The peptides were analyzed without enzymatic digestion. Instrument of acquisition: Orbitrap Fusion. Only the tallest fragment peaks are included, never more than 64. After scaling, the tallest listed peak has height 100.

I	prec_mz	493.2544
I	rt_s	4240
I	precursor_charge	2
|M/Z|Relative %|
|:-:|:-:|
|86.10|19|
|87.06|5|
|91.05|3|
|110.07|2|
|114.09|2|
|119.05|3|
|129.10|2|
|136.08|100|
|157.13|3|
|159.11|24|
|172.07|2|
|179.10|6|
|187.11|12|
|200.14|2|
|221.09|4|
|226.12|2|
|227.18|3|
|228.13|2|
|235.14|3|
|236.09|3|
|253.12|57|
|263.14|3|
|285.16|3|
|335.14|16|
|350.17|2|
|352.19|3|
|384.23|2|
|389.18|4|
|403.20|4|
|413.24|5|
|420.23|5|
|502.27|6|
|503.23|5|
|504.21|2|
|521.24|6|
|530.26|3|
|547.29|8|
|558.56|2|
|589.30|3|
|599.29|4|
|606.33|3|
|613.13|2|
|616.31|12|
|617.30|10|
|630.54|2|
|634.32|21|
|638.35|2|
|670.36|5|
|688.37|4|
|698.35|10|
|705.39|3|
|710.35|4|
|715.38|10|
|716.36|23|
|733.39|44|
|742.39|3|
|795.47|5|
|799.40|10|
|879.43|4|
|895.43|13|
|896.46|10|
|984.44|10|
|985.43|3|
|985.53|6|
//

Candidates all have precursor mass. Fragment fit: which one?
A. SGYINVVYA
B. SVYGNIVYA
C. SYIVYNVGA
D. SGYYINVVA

It's B: SVYGNIVYA. The b and y ions that match come to 5 for A, 9 for B, 1 for C and 1 for D.

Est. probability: 99%
Fragment annotation: 253.12 is y2 +YA | 352.19 is y3 +V | 799.40 is y7 | 187.11 is b2 +SV | 350.17 is b3 +Y | 521.24 is b5 +GN | 634.32 is b6 +I | 733.39 is b7 +V | 896.46 is b8 +Y | 389.18 is b4-H2O | 503.23 is b5-H2O | 504.21 is b5-NH3 | 616.31 is b6-H2O | 617.30 is b6-NH3 | 715.38 is b7-H2O | 716.36 is b7-NH3 | 879.43 is b8-NH3 | 159.11 is a2 | 606.33 is a6 | 705.39 is a7 | 172.07 is int(GN) | 200.14 is int(NI-CO) | 221.09 is int(YG) | 228.13 is int(NI) | 235.14 is int(VY-CO) | 263.14 is int(VY) | 285.16 is int(GNI) | 335.14 is int(YGN) | 384.23 is int(GNIV) | 86.10 is L/I immonium | 87.06 is N immonium | 136.08 is Y immonium